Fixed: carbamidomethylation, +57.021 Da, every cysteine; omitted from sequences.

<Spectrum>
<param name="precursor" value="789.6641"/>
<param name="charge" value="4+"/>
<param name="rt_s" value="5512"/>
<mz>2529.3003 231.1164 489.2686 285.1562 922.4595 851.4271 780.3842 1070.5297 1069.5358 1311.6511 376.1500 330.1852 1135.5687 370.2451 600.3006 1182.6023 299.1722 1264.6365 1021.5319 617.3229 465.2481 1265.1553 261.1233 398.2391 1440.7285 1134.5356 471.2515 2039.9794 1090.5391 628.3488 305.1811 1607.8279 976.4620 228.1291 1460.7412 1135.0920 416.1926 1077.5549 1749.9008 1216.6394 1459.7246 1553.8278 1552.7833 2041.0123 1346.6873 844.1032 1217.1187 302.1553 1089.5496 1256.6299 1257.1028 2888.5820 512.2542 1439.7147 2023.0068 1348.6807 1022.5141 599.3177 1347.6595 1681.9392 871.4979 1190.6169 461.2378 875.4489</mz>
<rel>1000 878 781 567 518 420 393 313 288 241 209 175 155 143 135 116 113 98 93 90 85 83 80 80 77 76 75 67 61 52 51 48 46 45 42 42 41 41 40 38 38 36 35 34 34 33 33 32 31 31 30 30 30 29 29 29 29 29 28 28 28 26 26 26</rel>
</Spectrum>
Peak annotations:
305.1811: y3 +SAK
489.2686: y5 +PS
617.3229: y6 +Q
780.3842: y7 +Y
851.4271: y8 +A
922.4595: y9 +A
1069.5358: y10 +F
1182.6023: y11 +L
1311.6511: y12 +E
1264.6365: y22 2+
231.1164: b2 +VM
330.1852: b3 +V
628.3488: b6 +ANL
1346.6873: b12
471.2515: y5-H2O
599.3177: y6-H2O
600.3006: y6-NH3
2023.0068: y18-NH3
1460.7412: b26-H2O 2+
261.1233: internal PY
285.1562: internal VAN
299.1722: internal ANL
302.1553: internal MVA
376.1500: internal PYD
398.2391: internal VANL
416.1926: internal MVAN
461.2378: internal ELFA
1070.5297: y10 13C
Hits:
1. VMVANLPYDLTEEKLKELFAAYQPSSAK (confidence 90%)
Modifications: none
Molecular formula: C144H227N33O44S
Intensity explained: 68%
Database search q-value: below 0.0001
Protein: RRM domain-containing protein (SMACR_04785, A0A8S9A4D6)
Order taken from the database: V1-M2, A4-L6, P7-E12, E13-K16, P24-S25, S26-K28

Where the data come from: Sample: Sordaria macrospora. Digest: trypsin.